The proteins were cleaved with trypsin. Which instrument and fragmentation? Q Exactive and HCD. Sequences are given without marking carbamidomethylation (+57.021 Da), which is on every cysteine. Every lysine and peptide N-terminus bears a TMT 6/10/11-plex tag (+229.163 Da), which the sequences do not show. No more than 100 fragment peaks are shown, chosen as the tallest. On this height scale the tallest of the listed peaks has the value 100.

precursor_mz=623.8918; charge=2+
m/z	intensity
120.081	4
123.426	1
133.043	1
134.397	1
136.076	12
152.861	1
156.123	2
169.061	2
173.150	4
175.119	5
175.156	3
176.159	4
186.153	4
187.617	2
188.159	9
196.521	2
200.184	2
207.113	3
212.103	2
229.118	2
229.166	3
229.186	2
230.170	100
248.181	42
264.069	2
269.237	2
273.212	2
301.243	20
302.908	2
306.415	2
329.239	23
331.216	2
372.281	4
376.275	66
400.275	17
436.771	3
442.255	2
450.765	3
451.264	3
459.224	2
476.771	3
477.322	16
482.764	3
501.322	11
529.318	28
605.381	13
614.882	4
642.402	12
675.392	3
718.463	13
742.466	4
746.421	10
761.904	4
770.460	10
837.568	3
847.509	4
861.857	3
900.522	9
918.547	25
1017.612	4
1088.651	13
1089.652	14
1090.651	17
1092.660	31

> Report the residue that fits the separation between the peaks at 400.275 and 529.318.
Observed 129.043, residue mass 129.043, matched to glutamate (E).

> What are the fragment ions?
m/z 376.275: y1 +K
m/z 477.322: y2 +T
m/z 605.381: y3 +Q
m/z 718.463: y4 +L
m/z 847.509: y5 +E
m/z 918.547: y6 +A
m/z 329.239: b1 +V
m/z 400.275: b2 +A
m/z 529.318: b3 +E
m/z 642.402: b4 +L
m/z 770.460: b5 +Q
m/z 451.264: y6-NH3 2+
m/z 301.243: a1
m/z 372.281: a2
m/z 501.322: a3
m/z 742.466: a5
m/z 614.882: parent-H2O 2+
m/z 230.170: cleaved tag

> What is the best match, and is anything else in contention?
VAELQTK
ID confidence: 0.85
Competing matches: VAEIQTK - 0.15
The sequence fits with Ile and with Leu.

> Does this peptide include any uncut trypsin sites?
It has none.